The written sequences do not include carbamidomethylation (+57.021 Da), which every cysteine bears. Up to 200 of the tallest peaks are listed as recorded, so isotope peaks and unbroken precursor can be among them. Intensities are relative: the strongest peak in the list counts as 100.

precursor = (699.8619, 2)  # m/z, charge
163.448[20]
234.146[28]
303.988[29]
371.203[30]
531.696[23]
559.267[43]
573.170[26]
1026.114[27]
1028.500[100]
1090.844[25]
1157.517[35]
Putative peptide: KLEGGQQVGMHSK, very likely
Modifications: none | Monoisotopic mass: 1397.7085 Da | Precursor error: +0.5 ppm | Bond coverage: 4 of 12 | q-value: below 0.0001 | Observed mass: 1397.709 Da | Residues whose order the peaks leave open: K1-L2, E3-V8, G9-M10, S12-K13
Fragment assignments: y2 (234.146), y3 (371.203), y5 (559.267), y11 (1157.517), b10 (1028.500)

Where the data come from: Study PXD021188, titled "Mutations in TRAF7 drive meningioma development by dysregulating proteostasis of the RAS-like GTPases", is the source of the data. The biological material was derived from Homo sapiens. Recorded for this sample: material: primary meningeal cells; extract: tryptic digest, total proteome. Peptides were generated by digestion with trypsin. Which instrument? Q Exactive HF.